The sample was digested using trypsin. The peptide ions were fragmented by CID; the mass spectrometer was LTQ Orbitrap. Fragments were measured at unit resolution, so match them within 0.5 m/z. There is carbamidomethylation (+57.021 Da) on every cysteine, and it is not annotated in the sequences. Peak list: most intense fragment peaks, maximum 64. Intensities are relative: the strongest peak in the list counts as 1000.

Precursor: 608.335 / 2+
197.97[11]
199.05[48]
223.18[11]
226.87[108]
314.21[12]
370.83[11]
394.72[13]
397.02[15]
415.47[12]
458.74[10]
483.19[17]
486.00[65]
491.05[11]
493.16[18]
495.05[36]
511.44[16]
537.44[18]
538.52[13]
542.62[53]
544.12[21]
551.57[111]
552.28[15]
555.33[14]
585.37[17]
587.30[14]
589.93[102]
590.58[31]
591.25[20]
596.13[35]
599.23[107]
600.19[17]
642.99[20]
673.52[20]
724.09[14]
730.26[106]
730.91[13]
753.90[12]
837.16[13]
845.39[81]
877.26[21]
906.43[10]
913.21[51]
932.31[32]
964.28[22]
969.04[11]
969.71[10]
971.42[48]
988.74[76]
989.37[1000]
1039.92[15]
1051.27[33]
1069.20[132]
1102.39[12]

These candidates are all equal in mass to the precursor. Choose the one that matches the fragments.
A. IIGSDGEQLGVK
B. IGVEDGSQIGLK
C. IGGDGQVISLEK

IIGSDGEQLGVK, candidate A.

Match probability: 99%
Peak labels: 199.05 -> a2, 226.87 -> b2, 486.00 -> b5, 495.05 -> y10^2, 542.62 -> y11-H2O^2, 544.12 -> y5, 551.57 -> y11^2, 599.23 -> precursor-H2O^2, 730.26 -> y7, 845.39 -> y8, 913.21 -> b9, 932.31 -> y9, 971.42 -> y10-H2O, 989.37 -> y10, 1051.27 -> b11-H2O, 1069.20 -> b11